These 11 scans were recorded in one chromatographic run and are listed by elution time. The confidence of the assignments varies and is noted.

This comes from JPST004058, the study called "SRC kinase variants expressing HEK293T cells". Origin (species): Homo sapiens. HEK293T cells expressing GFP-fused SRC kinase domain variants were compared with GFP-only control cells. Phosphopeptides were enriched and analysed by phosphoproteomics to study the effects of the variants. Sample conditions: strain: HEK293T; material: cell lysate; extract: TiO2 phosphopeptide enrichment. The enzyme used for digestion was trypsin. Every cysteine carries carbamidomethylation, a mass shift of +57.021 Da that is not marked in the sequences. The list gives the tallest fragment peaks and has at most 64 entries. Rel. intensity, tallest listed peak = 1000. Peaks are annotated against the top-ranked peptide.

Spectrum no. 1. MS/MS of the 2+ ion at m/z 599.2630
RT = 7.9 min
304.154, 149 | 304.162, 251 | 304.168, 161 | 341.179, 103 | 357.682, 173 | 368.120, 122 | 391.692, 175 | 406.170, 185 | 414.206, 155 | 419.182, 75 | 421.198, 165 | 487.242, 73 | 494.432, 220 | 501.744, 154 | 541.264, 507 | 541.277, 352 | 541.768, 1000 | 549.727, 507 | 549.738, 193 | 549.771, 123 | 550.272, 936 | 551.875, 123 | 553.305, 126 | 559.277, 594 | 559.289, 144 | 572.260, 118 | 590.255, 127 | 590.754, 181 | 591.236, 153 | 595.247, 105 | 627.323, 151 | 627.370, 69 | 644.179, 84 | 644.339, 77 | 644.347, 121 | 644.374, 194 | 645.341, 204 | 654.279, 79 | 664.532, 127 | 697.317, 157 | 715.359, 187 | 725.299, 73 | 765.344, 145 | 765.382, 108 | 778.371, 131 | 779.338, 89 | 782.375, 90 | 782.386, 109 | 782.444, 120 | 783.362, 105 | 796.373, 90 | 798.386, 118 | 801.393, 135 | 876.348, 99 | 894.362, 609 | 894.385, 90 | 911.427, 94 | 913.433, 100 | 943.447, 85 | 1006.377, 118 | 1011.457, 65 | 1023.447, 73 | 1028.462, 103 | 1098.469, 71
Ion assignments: 304.16 = y_2 +ER, 419.18 = y_3 +D, 644.34 = y_5 +PK, 406.17 = y_6²⁺ +S[+79.9663], 549.73 = y_9²⁺ +AES, 779.34 = b_7, 894.36 = b_8 +D, 341.18 = b_7-H3PO4²⁺, 796.37 = b_8-H3PO4, 876.35 = b_8-H2O, 1006.38 = b_9-NH3, 550.27 = precursor-H3PO4²⁺, 590.26 = precursor-H2O²⁺, 590.75 = precursor-NH3²⁺
Peptide: VAESS[+79.9663]PKDER
Estimated probability: 0.70
Other possibilities: VAES[+79.9663]SPKDER - 0.20

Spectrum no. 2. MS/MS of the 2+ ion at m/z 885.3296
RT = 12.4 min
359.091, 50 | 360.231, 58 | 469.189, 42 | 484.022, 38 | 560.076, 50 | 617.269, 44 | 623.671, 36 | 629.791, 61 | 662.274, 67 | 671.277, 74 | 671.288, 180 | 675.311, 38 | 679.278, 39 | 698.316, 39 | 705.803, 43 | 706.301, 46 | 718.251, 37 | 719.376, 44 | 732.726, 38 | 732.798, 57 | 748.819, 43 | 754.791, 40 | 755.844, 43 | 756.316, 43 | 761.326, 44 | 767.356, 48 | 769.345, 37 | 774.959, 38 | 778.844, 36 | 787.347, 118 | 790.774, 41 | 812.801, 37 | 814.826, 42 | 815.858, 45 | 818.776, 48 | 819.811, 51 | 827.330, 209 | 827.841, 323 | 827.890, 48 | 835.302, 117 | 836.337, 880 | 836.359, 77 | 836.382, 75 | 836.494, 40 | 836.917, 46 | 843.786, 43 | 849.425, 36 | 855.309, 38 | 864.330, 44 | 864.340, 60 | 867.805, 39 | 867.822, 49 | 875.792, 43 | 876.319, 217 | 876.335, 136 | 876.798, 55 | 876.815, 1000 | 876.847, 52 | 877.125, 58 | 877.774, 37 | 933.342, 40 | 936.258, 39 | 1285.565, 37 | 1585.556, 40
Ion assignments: 671.29 = y_11²⁺, 754.79 = y_12²⁺ +S[+79.9663], 936.26 = b_7, 662.27 = y_11-H2O²⁺, 705.80 = y_12-H3PO4²⁺, 756.32 = y_13-H3PO4²⁺, 836.34 = precursor-H3PO4²⁺, 876.32 = precursor-H2O²⁺, 876.82 = precursor-NH3²⁺, 706.30 = y_12-H3PO4²⁺ isotope
Peptide: CTS[+79.9663]PRSS[+79.9663]DTEENVK
Estimated probability: 0.45
Other possibilities: CTS[+79.9663]PRS[+79.9663]SDTEENVK - 0.30; CTS[+79.9663]PRSSDT[+79.9663]EENVK - 0.10; anything else - 0.15

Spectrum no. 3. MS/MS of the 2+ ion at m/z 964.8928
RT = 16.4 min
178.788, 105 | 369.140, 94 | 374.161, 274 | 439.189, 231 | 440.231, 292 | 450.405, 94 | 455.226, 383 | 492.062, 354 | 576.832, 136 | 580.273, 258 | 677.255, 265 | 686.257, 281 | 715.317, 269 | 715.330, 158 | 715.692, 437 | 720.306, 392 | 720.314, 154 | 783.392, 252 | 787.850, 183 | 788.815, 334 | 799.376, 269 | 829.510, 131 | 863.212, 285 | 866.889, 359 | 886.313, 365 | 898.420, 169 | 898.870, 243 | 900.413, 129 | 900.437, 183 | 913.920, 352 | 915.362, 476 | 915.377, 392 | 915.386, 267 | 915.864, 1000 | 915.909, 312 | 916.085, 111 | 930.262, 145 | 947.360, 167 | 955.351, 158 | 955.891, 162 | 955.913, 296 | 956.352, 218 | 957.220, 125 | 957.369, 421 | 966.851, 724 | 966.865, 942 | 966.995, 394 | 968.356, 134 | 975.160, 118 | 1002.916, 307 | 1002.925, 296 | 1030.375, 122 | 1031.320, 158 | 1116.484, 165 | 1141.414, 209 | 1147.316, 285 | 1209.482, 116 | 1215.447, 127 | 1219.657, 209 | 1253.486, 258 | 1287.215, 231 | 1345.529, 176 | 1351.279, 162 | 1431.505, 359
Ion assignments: 720.31 = y_6, 715.33 = b_7, 900.41 = b_9 +GQ, 1209.48 = b_12 +GT[+79.9663]A, 1116.48 = y_11-H3PO4, 369.14 = b_4-NH3, 915.91 = precursor-H3PO4²⁺, 955.89 = precursor-H2O²⁺
Peptide: QEAGISEGQGT[+79.9663]AGEEEEK
Estimated probability: 0.40
Other possibilities: QEAGIS[+79.9663]EGQGTAGEEEEK - 0.20; anything else - 0.40

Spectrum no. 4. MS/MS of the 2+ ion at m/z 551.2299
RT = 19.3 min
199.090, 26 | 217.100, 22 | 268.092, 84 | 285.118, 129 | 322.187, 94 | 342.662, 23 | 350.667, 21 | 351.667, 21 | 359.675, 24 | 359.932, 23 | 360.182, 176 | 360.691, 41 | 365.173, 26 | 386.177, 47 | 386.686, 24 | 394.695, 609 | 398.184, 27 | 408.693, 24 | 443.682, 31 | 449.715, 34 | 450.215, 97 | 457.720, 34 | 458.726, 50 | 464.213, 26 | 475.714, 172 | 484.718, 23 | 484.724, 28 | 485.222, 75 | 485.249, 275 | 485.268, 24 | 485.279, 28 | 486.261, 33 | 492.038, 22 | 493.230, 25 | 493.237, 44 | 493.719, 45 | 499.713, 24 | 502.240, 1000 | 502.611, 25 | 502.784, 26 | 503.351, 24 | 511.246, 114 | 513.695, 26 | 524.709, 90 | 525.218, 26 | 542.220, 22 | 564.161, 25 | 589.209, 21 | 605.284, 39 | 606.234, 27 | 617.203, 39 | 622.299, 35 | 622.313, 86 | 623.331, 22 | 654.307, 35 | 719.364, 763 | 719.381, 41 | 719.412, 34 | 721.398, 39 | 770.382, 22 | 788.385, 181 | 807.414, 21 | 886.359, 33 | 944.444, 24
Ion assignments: 322.19 = y_2 +FR, 485.25 = y_3 +Y, 622.31 = y_4 +H, 719.36 = y_5 +P, 360.18 = y_5²⁺, 886.36 = y_6 +S[+79.9663], 443.68 = y_6²⁺, 617.20 = b_5, 605.28 = y_4-NH3, 351.67 = y_5-NH3²⁺, 788.39 = y_6-H3PO4, 394.70 = y_6-H3PO4²⁺, 458.73 = y_7-H3PO4²⁺, 285.12 = b_3-H3PO4, 589.21 = a_5, 502.24 = precursor-H3PO4²⁺, 542.22 = precursor-H2O²⁺, 398.18 = int PHY
Peptide: SQS[+79.9663]PHYFR
Estimated probability: 0.99
Calculated monoisotopic mass: 1100.4441 Da; Precursor error: +1.1 ppm; Order taken from the database: S1-Q2, F7-R8

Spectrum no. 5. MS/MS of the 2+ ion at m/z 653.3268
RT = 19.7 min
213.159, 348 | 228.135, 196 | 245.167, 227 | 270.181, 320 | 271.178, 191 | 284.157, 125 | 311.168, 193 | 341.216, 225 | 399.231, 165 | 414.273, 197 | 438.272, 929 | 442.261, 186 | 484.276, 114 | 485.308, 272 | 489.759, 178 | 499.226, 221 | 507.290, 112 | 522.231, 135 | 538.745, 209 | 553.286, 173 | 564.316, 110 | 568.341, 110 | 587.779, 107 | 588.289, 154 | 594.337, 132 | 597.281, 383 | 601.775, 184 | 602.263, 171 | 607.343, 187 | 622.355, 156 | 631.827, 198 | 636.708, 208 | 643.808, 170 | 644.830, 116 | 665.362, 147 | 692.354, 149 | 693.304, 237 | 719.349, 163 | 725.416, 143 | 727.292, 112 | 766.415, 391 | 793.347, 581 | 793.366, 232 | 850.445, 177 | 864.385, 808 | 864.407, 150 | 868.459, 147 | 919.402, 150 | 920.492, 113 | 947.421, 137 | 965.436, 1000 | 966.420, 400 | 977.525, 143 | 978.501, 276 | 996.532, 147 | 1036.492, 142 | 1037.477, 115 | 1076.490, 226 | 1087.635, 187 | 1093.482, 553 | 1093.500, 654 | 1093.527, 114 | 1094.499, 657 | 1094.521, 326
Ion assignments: 438.27 = y_4, 793.35 = y_7 +TSS[+79.9663], 864.39 = y_8 +A, 1036.49 = y_10 +AT, 1093.50 = y_11 +G, 213.16 = b_2 +LV, 270.18 = b_3 +G, 341.22 = b_4 +A, 442.26 = b_5 +T, 965.44 = b_10, 507.29 = y_5-H3PO4, 766.42 = y_8-H3PO4, 538.75 = y_11-NH3²⁺, 587.78 = y_12-H2O²⁺, 947.42 = b_10-H2O, 414.27 = a_5, 228.14 = int VGA, 1094.50 = y_11 isotope
Peptide: LVGATATSS[+79.9663]PPPK
Estimated probability: 0.90
Other possibilities: LVGATATS[+79.9663]SPPPK - 0.05
Calculated monoisotopic mass: 1304.6377 Da; Precursor error: +1.0 ppm; Order taken from the database: L1-V2, T7-S9, P11-K13

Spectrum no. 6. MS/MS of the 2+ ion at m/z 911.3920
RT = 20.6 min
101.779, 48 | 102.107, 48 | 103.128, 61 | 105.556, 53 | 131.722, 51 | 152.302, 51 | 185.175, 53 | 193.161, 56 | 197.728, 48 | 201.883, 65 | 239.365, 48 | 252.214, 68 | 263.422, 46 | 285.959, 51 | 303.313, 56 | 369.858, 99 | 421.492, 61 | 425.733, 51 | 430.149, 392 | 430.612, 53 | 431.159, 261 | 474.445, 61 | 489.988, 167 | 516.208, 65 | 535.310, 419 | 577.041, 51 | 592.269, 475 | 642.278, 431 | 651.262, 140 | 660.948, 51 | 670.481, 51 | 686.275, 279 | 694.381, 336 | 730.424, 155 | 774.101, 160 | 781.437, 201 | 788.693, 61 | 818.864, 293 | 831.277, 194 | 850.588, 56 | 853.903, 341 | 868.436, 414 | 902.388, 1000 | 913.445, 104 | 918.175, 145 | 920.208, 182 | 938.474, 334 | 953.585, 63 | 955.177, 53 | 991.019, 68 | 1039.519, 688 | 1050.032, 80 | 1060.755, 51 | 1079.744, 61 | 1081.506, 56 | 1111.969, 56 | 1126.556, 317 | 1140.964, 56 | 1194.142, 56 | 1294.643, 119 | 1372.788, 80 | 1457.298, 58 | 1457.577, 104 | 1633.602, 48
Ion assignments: 535.31 = y_5, 938.47 = y_10, 1039.52 = y_11 +T, 1126.56 = y_12 +S, 1294.64 = y_14 +PA, 902.39 = precursor-H2O²⁺
Peptide: DASSS[+79.9663]PASTASSASSTSLK
Estimated probability: 0.60
Other possibilities: DASS[+79.9663]SPASTASSASSTSLK - 0.25; anything else - 0.15

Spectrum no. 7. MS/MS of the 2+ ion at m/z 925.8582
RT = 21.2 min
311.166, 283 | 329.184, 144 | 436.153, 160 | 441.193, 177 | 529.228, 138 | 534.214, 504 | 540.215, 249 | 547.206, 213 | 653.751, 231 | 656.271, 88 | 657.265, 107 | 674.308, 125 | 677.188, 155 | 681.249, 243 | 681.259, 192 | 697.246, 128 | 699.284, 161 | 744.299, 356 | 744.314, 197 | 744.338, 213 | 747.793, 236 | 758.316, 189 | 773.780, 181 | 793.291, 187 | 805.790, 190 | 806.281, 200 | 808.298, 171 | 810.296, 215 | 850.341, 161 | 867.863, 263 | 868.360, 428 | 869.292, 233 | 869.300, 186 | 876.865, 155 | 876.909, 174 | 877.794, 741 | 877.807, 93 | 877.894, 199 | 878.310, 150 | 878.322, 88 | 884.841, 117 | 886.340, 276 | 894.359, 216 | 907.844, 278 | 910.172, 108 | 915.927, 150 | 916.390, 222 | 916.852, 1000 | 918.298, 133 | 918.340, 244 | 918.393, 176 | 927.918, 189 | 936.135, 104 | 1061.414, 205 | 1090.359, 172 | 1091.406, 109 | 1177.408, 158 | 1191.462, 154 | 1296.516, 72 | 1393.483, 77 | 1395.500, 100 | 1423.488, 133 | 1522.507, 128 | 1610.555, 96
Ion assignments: 534.21 = y_4, 681.25 = y_5 +M[+15.9949], 810.30 = y_6 +E, 1090.36 = y_8 +S[+79.9663]L, 1177.41 = y_9 +S, 1393.48 = y_11 +SE, 697.25 = y_11²⁺, 1522.51 = y_12 +E, 329.18 = b_3 +QLS, 674.31 = b_6 +ESE, 540.22 = y_9-H3PO4²⁺, 311.17 = b_3-H2O, 441.19 = b_4-NH3, 657.27 = b_6-NH3, 744.30 = b_7-NH3, 876.87 = precursor-H3PO4²⁺, 916.85 = precursor-H2O²⁺
Peptide: QLSESESS[+79.9663]LEM[+15.9949]DDER
Estimated probability: 0.90
Other possibilities: QLSESES[+79.9663]SLEM[+15.9949]DDER - 0.10
Calculated monoisotopic mass: 1849.6925 Da; Precursor error: +5.1 ppm; Order taken from the database: Q1-S3, S5-E6, S8-L9, D12-R15

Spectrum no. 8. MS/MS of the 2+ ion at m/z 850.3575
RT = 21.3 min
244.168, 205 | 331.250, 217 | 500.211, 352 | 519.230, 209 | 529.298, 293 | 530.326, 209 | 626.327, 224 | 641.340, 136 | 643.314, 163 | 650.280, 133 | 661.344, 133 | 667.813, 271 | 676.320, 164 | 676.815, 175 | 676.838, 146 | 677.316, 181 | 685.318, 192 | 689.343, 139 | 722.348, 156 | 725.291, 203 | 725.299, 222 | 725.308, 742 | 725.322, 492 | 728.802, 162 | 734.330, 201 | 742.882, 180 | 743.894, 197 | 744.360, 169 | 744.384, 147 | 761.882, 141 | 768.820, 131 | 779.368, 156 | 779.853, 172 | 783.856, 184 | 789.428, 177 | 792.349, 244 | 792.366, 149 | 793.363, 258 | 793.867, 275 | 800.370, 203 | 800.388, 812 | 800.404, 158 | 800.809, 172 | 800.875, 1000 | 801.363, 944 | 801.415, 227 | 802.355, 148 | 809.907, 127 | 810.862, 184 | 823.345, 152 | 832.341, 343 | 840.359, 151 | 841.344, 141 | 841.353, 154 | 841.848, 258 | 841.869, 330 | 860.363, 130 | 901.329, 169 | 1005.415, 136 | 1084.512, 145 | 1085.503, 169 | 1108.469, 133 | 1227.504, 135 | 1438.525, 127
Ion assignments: 244.17 = y_2 +PK, 529.30 = y_5 +PTS, 1084.51 = y_9, 725.31 = y_12²⁺ +PTS[+79.9663], 768.82 = y_13²⁺ +S, 841.35 = b_7, 676.32 = y_12-H3PO4²⁺, 823.35 = b_7-H2O, 1438.53 = b_12-H2O, 801.36 = precursor-H3PO4²⁺, 841.85 = precursor-NH3²⁺, 676.82 = y_12-H3PO4²⁺ isotope, 677.32 = y_12-H3PO4²⁺ 2nd isotope
Peptide: YSPTS[+79.9663]PKYS[+79.9663]PTSPK
Estimated probability: 0.30
Other possibilities: YSPTS[+79.9663]PKY[+79.9663]SPTSPK - 0.30; YSPTSPKY[+79.9663]S[+79.9663]PTSPK - 0.15; YSPT[+79.9663]SPKY[+79.9663]SPTSPK - 0.05; anything else - 0.20

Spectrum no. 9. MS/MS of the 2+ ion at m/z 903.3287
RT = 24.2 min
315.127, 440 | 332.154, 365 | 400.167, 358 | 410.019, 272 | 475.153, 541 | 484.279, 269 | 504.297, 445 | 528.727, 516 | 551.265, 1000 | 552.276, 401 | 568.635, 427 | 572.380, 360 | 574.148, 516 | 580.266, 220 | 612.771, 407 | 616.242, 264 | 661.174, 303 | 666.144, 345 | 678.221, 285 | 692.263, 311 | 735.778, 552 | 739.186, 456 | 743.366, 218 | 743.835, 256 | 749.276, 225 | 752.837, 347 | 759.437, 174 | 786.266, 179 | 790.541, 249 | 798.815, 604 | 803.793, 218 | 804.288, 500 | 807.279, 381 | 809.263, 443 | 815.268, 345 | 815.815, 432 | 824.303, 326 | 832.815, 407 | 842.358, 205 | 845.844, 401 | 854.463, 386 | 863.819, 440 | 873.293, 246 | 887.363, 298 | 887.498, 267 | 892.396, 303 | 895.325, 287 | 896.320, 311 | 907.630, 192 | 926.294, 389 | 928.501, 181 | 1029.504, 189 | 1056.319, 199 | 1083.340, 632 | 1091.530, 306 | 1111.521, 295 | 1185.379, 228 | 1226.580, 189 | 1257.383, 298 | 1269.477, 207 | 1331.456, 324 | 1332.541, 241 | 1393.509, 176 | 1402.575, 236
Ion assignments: 551.27 = y_4, 315.13 = b_3 +AEN, 475.15 = b_4 +C, 1083.34 = b_8, 842.36 = y_7-H2O
Peptide: AENCPY[+79.9663]MHGDFPCK
Estimated probability: 0.90
Calculated monoisotopic mass: 1804.6409 Da; Precursor error: +1.1 ppm; Order taken from the database: A1-N3, P5-H8, G9-D10, F11-K14

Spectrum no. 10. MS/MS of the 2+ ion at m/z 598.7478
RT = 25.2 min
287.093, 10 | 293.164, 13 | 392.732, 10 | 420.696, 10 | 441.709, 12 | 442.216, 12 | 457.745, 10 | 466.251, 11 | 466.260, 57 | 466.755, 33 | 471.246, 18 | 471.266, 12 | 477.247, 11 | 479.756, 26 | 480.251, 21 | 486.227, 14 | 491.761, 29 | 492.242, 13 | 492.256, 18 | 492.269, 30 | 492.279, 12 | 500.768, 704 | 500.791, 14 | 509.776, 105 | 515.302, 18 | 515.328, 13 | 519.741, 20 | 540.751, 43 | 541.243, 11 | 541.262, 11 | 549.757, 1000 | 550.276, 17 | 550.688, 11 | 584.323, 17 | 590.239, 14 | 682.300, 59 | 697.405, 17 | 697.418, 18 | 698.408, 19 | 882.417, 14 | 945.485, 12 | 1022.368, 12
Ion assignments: 515.30 = y_4, 682.30 = y_5 +S[+79.9663], 882.42 = y_7 +SI, 441.71 = y_7²⁺, 1022.37 = b_8, 584.32 = y_5-H3PO4, 697.41 = y_6-H3PO4, 466.26 = y_8-H3PO4²⁺, 549.76 = precursor-H3PO4²⁺, 590.24 = precursor-NH3²⁺
Peptide: S[+79.9663]FSIS[+79.9663]PSRR
Estimated probability: 0.90
Other possibilities: S[+79.9663]FSISPS[+79.9663]RR - 0.05
Calculated monoisotopic mass: 1195.4788 Da; Precursor error: +1.9 ppm; Order taken from the database: S1-F2, S3-I4, P6-R8

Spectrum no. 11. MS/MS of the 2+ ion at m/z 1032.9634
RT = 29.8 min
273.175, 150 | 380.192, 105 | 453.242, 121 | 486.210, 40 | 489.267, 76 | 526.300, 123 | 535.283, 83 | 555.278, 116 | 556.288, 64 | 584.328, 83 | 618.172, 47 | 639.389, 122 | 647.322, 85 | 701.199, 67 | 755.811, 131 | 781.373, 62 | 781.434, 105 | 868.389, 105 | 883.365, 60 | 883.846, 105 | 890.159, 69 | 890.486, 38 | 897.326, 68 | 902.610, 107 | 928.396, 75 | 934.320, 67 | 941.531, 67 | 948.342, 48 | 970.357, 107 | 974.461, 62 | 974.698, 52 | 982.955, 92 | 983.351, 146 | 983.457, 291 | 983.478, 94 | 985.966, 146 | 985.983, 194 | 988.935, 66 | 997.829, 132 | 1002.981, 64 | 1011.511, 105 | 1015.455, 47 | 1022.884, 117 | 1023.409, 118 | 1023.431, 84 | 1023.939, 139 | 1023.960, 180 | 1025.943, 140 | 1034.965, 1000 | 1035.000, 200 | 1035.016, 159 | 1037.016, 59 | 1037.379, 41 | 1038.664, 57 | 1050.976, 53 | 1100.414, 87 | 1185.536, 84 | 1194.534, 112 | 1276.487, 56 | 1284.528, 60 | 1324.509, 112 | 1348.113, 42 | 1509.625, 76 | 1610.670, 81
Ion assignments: 897.33 = y_8, 1610.67 = y_16, 526.30 = b_6, 639.39 = b_7 +L, 1023.96 = precursor-H2O²⁺
Peptide: LQGVGALGQAASDNS[+79.9663]GPEDAK
Estimated probability: 0.45
Other possibilities: LQGVGALGQAAS[+79.9663]DNSGPEDAK - 0.10; anything else - 0.45